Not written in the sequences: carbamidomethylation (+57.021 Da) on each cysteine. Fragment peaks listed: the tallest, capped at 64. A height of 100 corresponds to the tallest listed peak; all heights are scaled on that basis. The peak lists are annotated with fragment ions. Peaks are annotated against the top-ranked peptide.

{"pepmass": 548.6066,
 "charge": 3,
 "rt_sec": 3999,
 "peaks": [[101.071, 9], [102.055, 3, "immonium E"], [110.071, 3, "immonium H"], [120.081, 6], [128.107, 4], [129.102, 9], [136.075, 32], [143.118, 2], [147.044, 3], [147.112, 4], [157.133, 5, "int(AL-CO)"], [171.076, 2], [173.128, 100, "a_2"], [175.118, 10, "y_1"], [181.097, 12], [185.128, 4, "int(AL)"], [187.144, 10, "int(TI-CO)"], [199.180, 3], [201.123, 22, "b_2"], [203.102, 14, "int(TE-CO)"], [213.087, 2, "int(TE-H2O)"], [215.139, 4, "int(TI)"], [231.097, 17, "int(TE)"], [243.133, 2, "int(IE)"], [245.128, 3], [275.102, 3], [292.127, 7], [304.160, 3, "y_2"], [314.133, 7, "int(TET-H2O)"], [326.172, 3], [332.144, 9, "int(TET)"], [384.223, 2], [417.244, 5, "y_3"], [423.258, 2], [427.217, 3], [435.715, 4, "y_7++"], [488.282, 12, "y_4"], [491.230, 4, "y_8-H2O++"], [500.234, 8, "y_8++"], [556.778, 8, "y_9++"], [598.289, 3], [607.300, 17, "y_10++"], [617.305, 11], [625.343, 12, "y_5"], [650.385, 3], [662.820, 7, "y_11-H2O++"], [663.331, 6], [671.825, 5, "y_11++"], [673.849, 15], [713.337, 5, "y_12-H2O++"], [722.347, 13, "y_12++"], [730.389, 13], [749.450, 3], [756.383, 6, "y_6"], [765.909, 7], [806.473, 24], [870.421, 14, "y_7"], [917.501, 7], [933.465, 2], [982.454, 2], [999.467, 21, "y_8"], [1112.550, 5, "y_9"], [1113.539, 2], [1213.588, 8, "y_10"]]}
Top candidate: TVTETIENMHALER
P(correct): 99%
Molecular formula: C68H114N20O25S; Mass error: -0.3 ppm; Cleavages seen: 12 of 13; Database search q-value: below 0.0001; Source protein: Glutamyl-tRNA reductase (AXG93_2145s1320, A0A176VZK7); Protein's organism: Marchantia polymorpha
Likely interfering peptide: YQGVNLYLK (2+), giving y_1 147.112, b_2 292.127, y_3 423.258, y_5 650.385, y_6 749.450, y_7 806.473

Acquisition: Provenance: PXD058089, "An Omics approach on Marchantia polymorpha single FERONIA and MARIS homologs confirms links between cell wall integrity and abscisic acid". Organism(s): Marchantia polymorpha. The sample: run type: fraction series; material: thallus with rhizoids; pooled conditions: Tak-1, Tak-2, Mpfer-1, Mpmri-1; extract: strong cation exchange fractionation; fraction: SCX fraction 8. Enzymatic digestion was performed using trypsin. The peptide ions were fragmented by HCD; the mass spectrometer was Q Exactive Plus.